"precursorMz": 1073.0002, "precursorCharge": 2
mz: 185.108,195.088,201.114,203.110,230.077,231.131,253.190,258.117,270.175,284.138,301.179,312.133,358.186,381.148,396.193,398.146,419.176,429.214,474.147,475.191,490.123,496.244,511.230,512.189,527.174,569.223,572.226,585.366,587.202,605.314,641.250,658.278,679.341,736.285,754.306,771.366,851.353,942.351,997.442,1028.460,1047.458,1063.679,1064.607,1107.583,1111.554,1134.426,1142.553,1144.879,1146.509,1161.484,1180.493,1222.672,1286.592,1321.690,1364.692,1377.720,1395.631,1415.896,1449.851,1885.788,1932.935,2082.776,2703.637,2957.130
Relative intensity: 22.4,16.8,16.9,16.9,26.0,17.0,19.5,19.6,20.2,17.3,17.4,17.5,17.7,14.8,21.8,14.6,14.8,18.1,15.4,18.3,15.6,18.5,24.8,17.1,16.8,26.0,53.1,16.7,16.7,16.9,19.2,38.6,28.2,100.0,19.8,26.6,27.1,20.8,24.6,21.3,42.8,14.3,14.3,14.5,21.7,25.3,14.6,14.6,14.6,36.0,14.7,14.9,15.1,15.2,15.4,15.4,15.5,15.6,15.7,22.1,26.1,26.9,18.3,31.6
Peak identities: 754.306 is y7, 851.353 is y8, 1047.458 is y10, 1146.509 is y11, 474.147 is b4, 658.278 is b6, 771.366 is b7, 736.285 is y7-18, 569.223 is b5-18, 641.250 is b6-17
First choice: EDDNIAIIDVPVPSFSDSDP - strong, 90%
Monoisotopic mass: 2143.9797 Da
Share of listed intensity explained: 24%
Cleavages seen: 7 of 19
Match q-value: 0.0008
Taxon: Homo sapiens
Precursor neutral mass: 2143.986 Da
Order not fixed by the main ion series: E1-N4, I5-A6, I8-D9, P11-V12, S14-P20

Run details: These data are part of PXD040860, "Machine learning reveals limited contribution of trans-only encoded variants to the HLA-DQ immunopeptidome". The sample was prepared from Homo sapiens. Sample details: run type: fraction series; strain: IHW09063; material: HLA-homozygous B lymphoblastoid cells; medium: RPMI with 15% fetal bovine serum and sodium pyruvate; extract: HLA-DQ-bound peptides (SPVL3 antibody affinity eluate); fraction: RP-HPLC fraction 25. These are peptides measured without any protease digest. The instrument was TripleTOF 5600.